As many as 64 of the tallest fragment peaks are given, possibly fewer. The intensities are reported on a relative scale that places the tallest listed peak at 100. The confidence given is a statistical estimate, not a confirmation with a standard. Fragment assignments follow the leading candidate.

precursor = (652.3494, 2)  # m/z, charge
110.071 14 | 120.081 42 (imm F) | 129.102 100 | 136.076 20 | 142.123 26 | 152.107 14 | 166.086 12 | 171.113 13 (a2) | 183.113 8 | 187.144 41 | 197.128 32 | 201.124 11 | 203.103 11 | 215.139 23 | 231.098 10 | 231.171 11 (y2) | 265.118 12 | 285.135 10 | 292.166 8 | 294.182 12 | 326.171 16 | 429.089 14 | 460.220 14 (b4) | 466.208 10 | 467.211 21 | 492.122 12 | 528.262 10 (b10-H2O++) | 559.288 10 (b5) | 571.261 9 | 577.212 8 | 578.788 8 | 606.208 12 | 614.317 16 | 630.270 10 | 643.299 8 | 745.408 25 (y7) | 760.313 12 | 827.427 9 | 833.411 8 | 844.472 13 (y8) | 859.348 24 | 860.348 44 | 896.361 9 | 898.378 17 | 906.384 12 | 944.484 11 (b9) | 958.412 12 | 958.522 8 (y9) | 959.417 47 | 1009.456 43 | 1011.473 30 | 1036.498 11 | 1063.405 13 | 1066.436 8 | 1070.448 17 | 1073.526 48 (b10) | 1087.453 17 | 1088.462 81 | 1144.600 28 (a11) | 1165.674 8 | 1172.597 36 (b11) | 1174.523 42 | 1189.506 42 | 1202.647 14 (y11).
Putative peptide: TPFNVAEGKEVL
Certainty: 99%
Other possibilities: nothing close
Modified residues: none | Calculated mass: 1302.6820 Da | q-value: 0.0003 | Residues the ladder does not order: P2-F3, A6-K9

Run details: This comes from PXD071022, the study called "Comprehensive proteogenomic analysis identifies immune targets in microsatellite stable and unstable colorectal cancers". organism=Homo sapiens. Peptides analyzed as is, no protease digest. Data were collected on Orbitrap Ascend.